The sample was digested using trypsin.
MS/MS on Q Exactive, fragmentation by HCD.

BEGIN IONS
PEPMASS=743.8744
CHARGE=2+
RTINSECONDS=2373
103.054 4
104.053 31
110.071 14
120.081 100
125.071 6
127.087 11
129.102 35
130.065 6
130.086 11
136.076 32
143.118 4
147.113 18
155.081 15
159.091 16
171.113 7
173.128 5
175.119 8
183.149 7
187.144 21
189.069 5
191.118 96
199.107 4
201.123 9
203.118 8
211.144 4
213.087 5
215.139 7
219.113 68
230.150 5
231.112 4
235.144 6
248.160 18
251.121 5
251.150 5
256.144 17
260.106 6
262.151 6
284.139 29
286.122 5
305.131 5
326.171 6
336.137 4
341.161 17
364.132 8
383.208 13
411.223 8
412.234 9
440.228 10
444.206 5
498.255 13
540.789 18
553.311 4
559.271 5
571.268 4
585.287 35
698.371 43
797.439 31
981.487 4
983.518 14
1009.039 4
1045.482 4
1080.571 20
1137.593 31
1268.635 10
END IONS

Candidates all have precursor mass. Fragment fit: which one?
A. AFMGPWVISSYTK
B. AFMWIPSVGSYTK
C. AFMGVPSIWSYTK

Best fit: A

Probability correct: 99%
Peak annotations: 120.081 is imm. F, 191.118 is a2, 219.113 is b2, 698.371 is y6, 585.287 is y5, 129.102 is y1-H2O, 136.076 is imm. Y, 797.439 is y7, 104.053 is imm. M, 1137.593 is y10, 284.139 is PW internal, 1080.571 is y9, 540.789 is y9++, 147.113 is y1, 248.160 is y2, 341.161 is GPW internal, 256.144 is PW-CO internal, 159.091 is imm. W, 155.081 is GP internal, 983.518 is y8, 498.255 is y4, 383.208 is PWV internal, 130.086 is y1-NH3, 127.087 is GP-CO internal, 440.228 is GPWV internal, 1268.635 is y11, 201.123 is IS internal, 411.223 is y3, 173.128 is IS-CO internal, 286.122 is MGP internal, 230.150 is y2-H2O, 189.069 is MG internal, 336.137 is FMG internal